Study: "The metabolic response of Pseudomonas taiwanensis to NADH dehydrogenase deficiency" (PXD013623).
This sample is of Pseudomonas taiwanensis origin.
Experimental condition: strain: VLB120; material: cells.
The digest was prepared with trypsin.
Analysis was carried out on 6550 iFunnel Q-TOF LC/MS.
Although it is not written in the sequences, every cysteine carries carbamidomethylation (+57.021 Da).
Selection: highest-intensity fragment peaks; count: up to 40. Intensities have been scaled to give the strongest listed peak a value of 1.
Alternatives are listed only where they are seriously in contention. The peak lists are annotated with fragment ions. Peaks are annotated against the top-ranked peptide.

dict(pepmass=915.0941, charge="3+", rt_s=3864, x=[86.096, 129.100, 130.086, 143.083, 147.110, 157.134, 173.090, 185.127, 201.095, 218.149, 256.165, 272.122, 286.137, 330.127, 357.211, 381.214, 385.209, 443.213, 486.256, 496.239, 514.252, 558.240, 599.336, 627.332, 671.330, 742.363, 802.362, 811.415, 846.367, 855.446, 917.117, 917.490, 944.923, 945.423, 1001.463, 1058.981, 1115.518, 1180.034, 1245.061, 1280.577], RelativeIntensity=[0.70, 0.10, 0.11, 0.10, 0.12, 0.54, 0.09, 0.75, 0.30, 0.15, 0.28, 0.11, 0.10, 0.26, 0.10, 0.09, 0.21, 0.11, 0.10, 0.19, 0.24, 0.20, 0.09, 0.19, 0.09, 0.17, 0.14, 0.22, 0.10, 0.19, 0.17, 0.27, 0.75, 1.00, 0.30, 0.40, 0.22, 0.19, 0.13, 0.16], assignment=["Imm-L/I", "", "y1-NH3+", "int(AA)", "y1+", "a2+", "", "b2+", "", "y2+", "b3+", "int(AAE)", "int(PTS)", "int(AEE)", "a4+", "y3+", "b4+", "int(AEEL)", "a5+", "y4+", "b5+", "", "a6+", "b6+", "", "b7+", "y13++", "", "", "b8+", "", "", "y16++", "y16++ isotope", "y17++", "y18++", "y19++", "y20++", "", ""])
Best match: LAAEELDLPTSPYHFADTFEDYAK
How sure: 99%
Next best: nothing close
Modified residues: none | Elemental formula: C126H179N27O42 | Matched intensity: 81% | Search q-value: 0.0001 | From protein: Formate-dependent phosphoribosylglycinamide formyltransferase (purT, A0ABR6V4S9) | Position in protein: 120-143 | Taxon: Pseudomonas taiwanensis | Order taken from the database: L1-A2, P9-S11, P12-E20